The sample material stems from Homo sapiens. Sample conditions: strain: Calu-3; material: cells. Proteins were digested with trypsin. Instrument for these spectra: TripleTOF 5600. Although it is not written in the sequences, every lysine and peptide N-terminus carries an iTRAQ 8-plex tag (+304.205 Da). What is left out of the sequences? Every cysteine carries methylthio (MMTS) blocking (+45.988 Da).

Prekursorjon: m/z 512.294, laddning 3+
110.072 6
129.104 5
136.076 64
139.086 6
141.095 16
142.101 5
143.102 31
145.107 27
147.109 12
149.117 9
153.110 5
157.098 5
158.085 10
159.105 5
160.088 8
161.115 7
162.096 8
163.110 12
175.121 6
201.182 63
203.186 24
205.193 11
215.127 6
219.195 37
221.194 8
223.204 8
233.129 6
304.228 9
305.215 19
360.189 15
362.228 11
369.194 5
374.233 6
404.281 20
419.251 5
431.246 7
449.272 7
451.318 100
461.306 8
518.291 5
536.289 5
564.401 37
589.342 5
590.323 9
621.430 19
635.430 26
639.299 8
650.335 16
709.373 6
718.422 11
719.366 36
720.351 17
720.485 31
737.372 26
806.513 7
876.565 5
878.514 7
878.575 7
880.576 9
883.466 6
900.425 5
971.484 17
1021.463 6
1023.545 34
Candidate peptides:
1. GSSNSYAIK [very high, 99%]
Modifications: only the fixed ones
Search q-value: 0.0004
Species: Homo sapiens
Measured neutral mass: 1533.860 Da
What each peak is:
110.072 6 (none)
129.104 5 (none)
136.076 64 (Y immonium)
139.086 6 (none)
141.095 16 (none)
142.101 5 (none)
143.102 31 (none)
145.107 27 (none)
147.109 12 (none)
149.117 9 (none)
153.110 5 (none)
157.098 5 (none)
158.085 10 (none)
159.105 5 (none)
160.088 8 (none)
161.115 7 (none)
162.096 8 (none)
163.110 12 (none)
175.121 6 (none)
201.182 63 (none)
203.186 24 (none)
205.193 11 (none)
215.127 6 (none)
219.195 37 (none)
221.194 8 (none)
223.204 8 (none)
233.129 6 (none)
304.228 9 (none)
305.215 19 (none)
360.189 15 (none)
362.228 11 (b1)
369.194 5 (none)
374.233 6 (none)
404.281 20 (none)
419.251 5 (none)
431.246 7 (b2-H2O)
449.272 7 (b2)
451.318 100 (y1)
461.306 8 (none)
518.291 5 (b3-H2O)
536.289 5 (b3)
564.401 37 (y2)
589.342 5 (none)
590.323 9 (none)
621.430 19 (none)
635.430 26 (y3)
639.299 8 (none)
650.335 16 (b4)
709.373 6 (a5)
718.422 11 (none)
719.366 36 (b5-H2O)
720.351 17 (b5-NH3)
720.485 31 (none)
737.372 26 (b5)
806.513 7 (none)
876.565 5 (none)
878.514 7 (none)
878.575 7 (none)
880.576 9 (none)
883.466 6 (none)
900.425 5 (b6)
971.484 17 (b7)
1021.463 6 (none)
1023.545 34 (none)